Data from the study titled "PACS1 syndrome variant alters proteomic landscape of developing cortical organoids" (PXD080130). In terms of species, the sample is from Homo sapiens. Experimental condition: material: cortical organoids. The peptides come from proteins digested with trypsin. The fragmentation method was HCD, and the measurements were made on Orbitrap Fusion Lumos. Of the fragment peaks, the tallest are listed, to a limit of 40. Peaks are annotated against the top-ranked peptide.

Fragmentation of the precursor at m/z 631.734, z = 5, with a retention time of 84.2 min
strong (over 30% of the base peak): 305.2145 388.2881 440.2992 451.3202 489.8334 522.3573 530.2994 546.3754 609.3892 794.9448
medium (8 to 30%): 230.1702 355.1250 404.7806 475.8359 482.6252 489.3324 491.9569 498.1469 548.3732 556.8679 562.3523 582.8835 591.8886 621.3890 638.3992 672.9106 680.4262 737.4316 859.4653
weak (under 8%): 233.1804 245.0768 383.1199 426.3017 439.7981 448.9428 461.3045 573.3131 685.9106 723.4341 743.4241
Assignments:
  489.8334 b(4)++
  451.3202 y(1)
  546.3754 b(5)++
  440.2992 b(3)++
  305.2145 tag ion
  609.3892 y(3)
  522.3573 y(2)
  556.8679 y(5)++
  680.4262 y(4)
  621.3890 y(6)++
  638.3992 b(7)-H3PO4++
  404.7806 b(2)++
  562.3523 int EK(+304.21)
  245.0768 int ED
  743.4241 y(8)++
  685.9106 y(7)++
Hits:
- (+304.21)-K(+304.21)AAVLS(+79.97)DS(+79.97)EDEEK(+304.21)ASAK(+304.21) [0.99]
Source protein: Protein IWS1 homolog (IWS1, Q96ST2)
Protein's organism: Homo sapiens
Order taken from the database: K1-A2, S6-E9